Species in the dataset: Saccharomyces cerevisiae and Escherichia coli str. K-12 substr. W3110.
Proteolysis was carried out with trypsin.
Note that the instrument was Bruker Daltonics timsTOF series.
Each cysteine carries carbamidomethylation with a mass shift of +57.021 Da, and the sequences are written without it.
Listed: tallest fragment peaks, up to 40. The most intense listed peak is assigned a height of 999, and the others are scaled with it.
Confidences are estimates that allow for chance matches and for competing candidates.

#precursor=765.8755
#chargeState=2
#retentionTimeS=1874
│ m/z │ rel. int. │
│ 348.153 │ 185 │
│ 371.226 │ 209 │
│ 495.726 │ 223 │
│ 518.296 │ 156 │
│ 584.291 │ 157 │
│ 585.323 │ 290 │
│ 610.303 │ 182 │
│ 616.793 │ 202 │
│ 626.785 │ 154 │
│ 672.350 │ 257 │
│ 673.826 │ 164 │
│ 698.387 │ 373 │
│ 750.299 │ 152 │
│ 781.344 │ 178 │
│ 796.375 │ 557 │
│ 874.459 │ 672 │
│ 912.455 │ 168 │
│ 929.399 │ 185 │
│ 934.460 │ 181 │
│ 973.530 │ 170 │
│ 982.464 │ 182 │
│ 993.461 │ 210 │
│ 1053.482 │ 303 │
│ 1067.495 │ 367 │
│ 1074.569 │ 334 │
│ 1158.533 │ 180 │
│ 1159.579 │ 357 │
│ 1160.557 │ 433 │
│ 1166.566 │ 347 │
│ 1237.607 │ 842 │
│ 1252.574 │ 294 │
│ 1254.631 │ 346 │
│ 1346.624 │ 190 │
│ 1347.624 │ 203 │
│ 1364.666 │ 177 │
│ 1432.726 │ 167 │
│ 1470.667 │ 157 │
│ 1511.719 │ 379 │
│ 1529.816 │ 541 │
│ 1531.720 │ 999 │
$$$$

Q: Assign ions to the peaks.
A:
* 1160.56 = y10
* 1346.62 = y12 +GE
* 673.83 = y12 2+
* 585.32 = b6
* 672.35 = b7 +S
* 1067.50 = b10 +EHE
* 1166.57 = b11 +V
* 1237.61 = b12 +A
* 348.15 = y3-NH3
* 929.40 = y8-NH3
* 610.30 = b12-H2O 2+
* 1347.62 = y12 isotope

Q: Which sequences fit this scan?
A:
- LAGETLSEHEVAQF | 99%

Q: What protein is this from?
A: Uronate isomerase (uxaC, Q8XAI7, Escherichia coli), residues 262 to 275.